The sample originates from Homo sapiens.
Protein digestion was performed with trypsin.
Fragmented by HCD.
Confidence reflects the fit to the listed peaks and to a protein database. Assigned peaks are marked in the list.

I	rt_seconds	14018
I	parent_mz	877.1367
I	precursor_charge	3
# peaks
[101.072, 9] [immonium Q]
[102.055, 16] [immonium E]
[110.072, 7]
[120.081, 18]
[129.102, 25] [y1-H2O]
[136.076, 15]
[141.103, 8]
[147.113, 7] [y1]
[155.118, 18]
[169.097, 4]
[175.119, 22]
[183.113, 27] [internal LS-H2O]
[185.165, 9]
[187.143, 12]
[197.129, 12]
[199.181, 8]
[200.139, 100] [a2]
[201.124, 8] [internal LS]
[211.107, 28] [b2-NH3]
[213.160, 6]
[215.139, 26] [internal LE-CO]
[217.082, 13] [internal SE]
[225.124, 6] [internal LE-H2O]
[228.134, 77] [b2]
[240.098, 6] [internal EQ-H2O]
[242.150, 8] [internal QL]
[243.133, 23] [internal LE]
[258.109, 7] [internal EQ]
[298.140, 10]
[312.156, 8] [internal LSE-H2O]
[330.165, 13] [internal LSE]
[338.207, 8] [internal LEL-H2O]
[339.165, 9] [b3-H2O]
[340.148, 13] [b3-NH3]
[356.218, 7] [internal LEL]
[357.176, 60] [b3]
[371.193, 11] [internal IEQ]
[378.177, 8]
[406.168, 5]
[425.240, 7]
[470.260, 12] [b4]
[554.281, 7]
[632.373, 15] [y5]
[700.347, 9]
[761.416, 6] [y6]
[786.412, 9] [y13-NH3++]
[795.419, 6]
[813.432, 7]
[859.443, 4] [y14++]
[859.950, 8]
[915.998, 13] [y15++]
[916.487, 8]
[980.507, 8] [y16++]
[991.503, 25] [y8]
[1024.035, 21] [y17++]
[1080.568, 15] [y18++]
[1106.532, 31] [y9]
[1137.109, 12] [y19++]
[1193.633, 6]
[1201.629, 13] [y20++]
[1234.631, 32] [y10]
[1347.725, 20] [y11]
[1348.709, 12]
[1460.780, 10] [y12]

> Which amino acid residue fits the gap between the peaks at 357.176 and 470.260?
The gap is 113.084, which matches leucine or isoleucine (L/I), residue mass 113.084.

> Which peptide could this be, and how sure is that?
NLELLSEIEQLIKDTEELRSEK (near certain)

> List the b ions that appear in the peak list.
b2, b3 and b4.

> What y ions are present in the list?
y1, y5, y6, y8, y9, y10, y11, y12, y14, y15, y16, y17, y18, y19 and y20.

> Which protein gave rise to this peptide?
Serine/threonine-protein kinase MRCK alpha (CDC42BPA, Q5VT25), residues 921 to 942.